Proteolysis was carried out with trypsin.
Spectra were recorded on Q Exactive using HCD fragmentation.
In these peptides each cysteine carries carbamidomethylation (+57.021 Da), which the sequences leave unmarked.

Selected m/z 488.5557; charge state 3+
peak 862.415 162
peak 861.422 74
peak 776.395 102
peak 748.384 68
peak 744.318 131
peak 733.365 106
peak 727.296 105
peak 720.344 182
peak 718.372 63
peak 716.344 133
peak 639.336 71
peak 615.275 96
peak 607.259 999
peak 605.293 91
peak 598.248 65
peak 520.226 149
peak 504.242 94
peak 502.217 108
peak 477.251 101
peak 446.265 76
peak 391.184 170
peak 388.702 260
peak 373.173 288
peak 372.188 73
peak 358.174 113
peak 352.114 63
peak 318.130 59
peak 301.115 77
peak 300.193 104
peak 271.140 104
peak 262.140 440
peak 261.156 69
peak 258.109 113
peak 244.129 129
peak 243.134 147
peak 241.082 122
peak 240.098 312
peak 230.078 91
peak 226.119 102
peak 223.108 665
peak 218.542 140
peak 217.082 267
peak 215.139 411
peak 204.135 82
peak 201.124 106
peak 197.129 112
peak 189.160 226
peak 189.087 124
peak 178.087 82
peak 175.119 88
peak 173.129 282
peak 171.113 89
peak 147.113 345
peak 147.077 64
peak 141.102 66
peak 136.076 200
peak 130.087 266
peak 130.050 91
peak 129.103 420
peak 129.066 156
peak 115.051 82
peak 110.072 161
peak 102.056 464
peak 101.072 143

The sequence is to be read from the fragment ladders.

A precursor at m/z 488.5557 with charge 3+ means a neutral mass of 1462.645 Da.

y-ion ladder, read starting at the C-terminus, from H2O plus a proton (19.018):
y1 147.113: +128.095 = K
y2 262.140: +115.027 = D
y3 391.184: +129.044 = E
y4 520.226: +129.042 = E
y5 607.259: +87.033 = S
y6 720.344: +113.085 = L/I
Interval from the last y ion to the full peptide (MH+): 743.31 = an unread stretch

b series read N-terminus first; origin at a proton (1.007):
b ion 358.174: +357.167 = an unread stretch
b ion 615.275: +257.101 = a gap (could be A + W, or C(+57.02) + P, or E + Q, in either order)
b ion 744.318: +129.043 = E

Sequence with mass gaps: [gap 357.167][gap 257.101]ELSEEDK. L is written for L/I.

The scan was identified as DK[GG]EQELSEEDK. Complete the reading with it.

DK[GG] weighs 357.165, for the gap of 357.167.
EQ weighs 257.101, for the gap of 257.101.
Its calculated mass is 1462.642 Da, and the precursor gives 1462.645.

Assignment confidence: 0.99
Peak annotations: 147.113 = y1; 262.140 = y2; 391.184 = y3; 520.226 = y4; 607.259 = y5; 720.344 = y6; 358.174 = b2; 615.275 = b4; 744.318 = b5; 129.103 = y1-H2O; 130.087 = y1-NH3; 244.129 = y2-H2O; 373.173 = y3-H2O; 502.217 = y4-H2O; 598.248 = b4-NH3; 727.296 = b5-NH3; 101.072 = imm. Q; 102.056 = imm. E